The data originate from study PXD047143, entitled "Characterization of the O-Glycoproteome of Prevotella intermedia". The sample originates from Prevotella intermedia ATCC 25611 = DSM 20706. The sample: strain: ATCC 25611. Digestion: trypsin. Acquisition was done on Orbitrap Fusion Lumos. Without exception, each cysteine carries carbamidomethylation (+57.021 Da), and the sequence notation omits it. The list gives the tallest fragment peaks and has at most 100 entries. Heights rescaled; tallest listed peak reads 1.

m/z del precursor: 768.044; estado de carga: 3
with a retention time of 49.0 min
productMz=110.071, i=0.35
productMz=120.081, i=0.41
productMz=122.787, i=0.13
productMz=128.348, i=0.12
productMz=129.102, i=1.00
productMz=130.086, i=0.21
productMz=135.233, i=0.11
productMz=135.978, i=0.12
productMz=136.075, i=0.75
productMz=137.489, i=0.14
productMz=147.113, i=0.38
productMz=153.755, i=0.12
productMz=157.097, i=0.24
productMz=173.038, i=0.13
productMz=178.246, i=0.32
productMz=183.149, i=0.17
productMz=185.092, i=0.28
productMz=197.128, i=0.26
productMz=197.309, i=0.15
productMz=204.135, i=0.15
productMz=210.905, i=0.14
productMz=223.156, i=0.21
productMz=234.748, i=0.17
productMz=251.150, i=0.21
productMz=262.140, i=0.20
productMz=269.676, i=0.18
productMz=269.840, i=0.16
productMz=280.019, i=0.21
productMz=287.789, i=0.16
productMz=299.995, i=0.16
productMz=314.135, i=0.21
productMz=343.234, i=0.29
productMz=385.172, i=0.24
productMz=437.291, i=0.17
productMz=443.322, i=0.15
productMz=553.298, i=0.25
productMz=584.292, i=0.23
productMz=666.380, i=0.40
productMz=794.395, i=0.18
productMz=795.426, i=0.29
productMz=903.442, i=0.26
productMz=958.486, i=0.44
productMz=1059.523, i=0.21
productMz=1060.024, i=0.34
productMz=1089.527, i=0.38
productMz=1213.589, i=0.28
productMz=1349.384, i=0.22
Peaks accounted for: 147.113 y1 +K, 262.140 y2 +D, 553.298 y4 +YK, 666.380 y5 +L, 795.426 y6 +E, 958.486 y7 +Y, 1089.527 y8 +M, 1059.523 y17^2, 185.092 b2 +SP, 314.135 b3 +E, 385.172 b4 +A, 1213.589 b11, 129.102 y1-H2O, 130.086 y1-NH3, 157.097 a2, 136.075 immonium Y, 1060.024 y17^2 13C
Proposed peptide: SPEALKEITDEMYELYKDK
Est. probability: 99%
Elemental formula: C102H160N22O36S
Theoretical neutral mass: 2301.1086 Da
Matched intensity: 52%
Bond coverage: 10 of 18
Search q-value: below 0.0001
Taxon: Prevotella intermedia
Observed mass: 2301.110 Da
Order not fixed by the main ion series: S1-P2, L5-E11, Y16-K17